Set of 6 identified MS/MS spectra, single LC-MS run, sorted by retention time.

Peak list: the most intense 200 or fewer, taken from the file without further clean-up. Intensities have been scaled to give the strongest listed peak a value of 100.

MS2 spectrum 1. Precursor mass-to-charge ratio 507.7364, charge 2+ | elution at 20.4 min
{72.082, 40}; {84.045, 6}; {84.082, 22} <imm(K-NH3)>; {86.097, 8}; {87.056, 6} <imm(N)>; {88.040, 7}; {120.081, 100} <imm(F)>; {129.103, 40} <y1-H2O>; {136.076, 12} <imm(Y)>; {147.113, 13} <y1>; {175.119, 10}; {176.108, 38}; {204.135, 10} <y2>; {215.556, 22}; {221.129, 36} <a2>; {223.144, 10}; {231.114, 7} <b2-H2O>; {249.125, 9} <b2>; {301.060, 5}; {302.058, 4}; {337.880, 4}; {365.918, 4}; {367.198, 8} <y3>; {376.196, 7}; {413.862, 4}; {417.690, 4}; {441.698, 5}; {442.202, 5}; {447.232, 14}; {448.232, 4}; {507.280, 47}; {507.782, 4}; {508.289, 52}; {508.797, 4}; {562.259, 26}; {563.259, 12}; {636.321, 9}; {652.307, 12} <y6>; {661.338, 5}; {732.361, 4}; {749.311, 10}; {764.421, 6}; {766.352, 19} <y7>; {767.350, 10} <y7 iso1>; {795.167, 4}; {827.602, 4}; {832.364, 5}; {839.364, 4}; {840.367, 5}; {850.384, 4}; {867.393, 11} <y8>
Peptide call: FTNGNNYGK
Conf.: 99%
Mass error: +1.6 ppm
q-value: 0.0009

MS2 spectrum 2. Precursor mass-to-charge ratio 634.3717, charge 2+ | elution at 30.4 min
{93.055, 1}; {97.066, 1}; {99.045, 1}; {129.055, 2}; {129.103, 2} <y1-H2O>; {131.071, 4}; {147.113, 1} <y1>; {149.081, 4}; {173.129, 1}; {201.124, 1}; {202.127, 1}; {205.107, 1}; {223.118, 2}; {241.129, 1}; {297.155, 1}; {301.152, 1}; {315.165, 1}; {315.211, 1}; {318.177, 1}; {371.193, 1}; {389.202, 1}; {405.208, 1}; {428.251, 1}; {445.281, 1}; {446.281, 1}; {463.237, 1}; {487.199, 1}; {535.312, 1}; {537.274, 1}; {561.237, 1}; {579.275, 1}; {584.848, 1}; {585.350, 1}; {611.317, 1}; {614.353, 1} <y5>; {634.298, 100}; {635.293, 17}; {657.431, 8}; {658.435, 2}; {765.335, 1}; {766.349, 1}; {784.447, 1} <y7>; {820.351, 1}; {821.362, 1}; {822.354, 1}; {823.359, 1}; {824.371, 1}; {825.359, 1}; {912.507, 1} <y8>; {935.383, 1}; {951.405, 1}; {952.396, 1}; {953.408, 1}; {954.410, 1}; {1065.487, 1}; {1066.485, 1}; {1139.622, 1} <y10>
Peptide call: KNLQAVPQIEK
Conf.: 90%
Mass error: -0.6 ppm
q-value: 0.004

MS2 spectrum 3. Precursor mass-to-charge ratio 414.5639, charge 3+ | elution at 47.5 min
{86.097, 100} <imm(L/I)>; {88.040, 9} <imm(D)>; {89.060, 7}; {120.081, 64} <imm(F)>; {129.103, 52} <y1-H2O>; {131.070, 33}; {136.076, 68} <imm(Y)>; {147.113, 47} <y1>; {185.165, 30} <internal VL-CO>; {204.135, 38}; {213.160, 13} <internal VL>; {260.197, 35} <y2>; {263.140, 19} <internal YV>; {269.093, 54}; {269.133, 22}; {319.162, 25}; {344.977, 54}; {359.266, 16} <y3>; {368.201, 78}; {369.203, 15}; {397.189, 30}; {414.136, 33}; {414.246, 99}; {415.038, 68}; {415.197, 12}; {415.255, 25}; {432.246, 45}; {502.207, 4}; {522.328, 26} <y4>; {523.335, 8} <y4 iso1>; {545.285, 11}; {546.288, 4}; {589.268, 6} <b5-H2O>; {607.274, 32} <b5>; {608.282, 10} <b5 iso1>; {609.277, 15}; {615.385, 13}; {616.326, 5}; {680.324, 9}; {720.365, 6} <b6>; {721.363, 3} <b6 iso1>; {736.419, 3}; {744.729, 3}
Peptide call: KFESDIYVLK
Conf.: 99%
Mass error: -0.4 ppm
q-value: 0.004

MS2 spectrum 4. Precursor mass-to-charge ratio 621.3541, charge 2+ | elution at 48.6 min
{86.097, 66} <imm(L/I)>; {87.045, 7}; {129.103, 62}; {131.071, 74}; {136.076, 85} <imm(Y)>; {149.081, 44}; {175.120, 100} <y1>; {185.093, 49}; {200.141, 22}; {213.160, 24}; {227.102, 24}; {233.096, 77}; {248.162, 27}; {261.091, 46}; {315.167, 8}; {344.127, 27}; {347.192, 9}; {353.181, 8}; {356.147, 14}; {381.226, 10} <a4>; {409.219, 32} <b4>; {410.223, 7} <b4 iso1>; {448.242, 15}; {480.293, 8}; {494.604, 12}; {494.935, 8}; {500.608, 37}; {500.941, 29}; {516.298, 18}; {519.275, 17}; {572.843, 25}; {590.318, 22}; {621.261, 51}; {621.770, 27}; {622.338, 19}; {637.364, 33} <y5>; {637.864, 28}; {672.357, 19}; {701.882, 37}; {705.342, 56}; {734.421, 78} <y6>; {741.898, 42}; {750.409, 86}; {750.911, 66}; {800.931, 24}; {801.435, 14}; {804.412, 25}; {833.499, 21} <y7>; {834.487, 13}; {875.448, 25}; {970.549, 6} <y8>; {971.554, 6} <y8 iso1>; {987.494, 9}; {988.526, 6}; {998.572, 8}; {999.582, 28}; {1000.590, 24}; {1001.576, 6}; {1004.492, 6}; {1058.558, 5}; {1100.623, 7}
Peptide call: ASLHVPSVLYR
Conf.: 99%
Mass error: +0.7 ppm
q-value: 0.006

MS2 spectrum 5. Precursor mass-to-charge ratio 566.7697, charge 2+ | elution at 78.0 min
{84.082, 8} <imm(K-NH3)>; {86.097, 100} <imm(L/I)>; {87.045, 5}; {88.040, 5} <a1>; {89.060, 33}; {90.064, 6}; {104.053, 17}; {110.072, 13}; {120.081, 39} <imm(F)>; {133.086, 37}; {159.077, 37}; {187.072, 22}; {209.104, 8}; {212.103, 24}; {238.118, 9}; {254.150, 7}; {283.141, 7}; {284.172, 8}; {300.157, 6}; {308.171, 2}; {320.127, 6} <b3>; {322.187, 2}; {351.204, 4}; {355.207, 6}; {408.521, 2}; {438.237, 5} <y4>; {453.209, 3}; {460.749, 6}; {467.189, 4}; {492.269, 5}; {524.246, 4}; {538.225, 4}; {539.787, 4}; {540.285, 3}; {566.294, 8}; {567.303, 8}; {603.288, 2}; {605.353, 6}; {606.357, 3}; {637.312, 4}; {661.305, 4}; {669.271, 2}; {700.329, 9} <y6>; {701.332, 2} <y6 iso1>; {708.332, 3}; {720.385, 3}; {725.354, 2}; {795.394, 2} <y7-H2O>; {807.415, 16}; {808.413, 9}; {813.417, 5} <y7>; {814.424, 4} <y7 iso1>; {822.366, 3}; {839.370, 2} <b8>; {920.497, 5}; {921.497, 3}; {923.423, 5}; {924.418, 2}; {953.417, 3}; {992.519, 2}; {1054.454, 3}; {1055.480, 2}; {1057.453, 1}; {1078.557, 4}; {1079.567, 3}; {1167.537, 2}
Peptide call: DGFIFDGSFK
Conf.: 90%
Mass error: +1.0 ppm
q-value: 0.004

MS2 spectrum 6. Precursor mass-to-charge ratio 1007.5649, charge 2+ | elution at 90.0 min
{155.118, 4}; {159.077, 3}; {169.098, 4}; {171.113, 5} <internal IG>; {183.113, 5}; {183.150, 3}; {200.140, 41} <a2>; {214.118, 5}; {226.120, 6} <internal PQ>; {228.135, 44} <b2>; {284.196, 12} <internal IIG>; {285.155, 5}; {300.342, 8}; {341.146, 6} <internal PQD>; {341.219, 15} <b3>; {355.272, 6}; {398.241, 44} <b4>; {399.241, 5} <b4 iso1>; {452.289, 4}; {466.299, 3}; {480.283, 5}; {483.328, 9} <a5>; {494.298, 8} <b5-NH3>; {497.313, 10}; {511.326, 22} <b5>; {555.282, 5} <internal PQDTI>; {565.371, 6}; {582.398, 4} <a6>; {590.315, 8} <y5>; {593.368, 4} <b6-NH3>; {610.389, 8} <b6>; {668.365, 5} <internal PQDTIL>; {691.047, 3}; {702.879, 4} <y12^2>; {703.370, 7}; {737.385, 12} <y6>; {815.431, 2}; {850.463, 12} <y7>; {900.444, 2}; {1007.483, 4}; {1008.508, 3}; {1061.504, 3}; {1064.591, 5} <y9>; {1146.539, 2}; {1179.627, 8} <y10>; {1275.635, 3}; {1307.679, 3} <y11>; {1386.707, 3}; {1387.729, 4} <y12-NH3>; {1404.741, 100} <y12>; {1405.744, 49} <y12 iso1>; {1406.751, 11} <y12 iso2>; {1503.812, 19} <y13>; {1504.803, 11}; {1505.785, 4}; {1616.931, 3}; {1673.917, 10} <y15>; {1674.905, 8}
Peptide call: NIIGIVPQDTILFNESIK
Conf.: 99%
Mass error: +0.3 ppm
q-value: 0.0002

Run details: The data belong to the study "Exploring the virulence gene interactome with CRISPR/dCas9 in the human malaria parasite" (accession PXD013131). Sample: Plasmodium falciparum 3D7. The sample: strain: 3D7. Enzyme: trypsin. The instrument in this experiment was Q Exactive HF-X; ions were fragmented by HCD.